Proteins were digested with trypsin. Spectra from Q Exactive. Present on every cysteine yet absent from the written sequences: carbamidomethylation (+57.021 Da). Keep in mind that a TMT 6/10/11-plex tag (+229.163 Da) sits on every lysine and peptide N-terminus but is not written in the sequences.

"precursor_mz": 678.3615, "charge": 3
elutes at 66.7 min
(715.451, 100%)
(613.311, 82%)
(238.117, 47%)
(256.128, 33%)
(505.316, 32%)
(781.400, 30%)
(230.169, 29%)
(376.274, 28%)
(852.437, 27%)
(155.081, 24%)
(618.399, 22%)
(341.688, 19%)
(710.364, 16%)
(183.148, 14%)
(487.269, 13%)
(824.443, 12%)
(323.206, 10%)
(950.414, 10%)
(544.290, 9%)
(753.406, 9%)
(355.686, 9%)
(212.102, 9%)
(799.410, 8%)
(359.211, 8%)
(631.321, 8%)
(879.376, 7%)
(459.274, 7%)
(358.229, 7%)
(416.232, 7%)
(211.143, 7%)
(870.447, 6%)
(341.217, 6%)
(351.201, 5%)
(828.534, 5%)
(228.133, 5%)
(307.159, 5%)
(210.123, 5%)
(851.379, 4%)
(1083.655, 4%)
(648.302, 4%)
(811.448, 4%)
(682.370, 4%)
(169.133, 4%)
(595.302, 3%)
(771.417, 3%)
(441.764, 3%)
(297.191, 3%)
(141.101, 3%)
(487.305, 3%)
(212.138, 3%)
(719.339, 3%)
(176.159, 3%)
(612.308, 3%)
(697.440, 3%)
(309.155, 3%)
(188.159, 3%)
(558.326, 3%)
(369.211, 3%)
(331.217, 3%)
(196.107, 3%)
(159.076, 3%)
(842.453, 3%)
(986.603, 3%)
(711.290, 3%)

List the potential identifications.
EGAGS[+79.9663]PAAPGTLPLEK
Estimated confidence: 0.99

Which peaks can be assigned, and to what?
m/z 376.27: y1
m/z 505.32: y2
m/z 618.40: y3
m/z 715.45: y4
m/z 358.23: y4++
m/z 828.53: y5
m/z 986.60: y7
m/z 1083.66: y8
m/z 359.21: b1
m/z 416.23: b2
m/z 487.27: b3
m/z 544.29: b4
m/z 711.29: b5
m/z 879.38: b7
m/z 950.41: b8
m/z 487.31: y2-H2O
m/z 697.44: y4-H2O
m/z 613.31: b5-H3PO4
m/z 710.36: b6-H3PO4
m/z 781.40: b7-H3PO4
m/z 852.44: b8-H3PO4
m/z 331.22: a1
m/z 459.27: a3
m/z 851.38: a7
m/z 155.08: int. PG
m/z 159.08: int. GT
m/z 183.15: int. LP-CO
m/z 211.14: int. LP
m/z 238.12: int. PGT-H2O
m/z 256.13: int. PGT
m/z 369.21: int. PGTL
m/z 230.17: cleaved tag

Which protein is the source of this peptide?
Transcription factor SOX-15 (SOX15, O60248), residues 33 to 48.

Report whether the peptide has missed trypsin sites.
None present.

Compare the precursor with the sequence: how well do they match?
From the calculated m/z, 678.3622, an error of -1.0 ppm follows.